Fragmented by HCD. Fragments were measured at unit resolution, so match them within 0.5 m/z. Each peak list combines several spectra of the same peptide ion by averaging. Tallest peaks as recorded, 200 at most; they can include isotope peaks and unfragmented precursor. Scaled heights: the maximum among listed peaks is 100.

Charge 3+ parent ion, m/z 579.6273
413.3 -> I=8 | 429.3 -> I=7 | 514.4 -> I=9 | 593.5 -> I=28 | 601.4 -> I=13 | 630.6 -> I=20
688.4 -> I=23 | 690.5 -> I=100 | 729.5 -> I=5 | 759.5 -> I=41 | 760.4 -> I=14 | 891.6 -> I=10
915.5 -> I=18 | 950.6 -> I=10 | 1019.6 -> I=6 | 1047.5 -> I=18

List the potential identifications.
* RQQTSSASSNPFSAIR, 99%

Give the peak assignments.
b3 413.3, y4-NH3 429.3, b4 514.4, y5 593.5, b5 601.4, b6 688.4, y6 690.5, b7 759.5, b7 isotope 760.4, y8 891.6, b9-H2O 915.5, a10 1019.6, b10 1047.5

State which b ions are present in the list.
b3, b4, b5, b6, b7 and b10.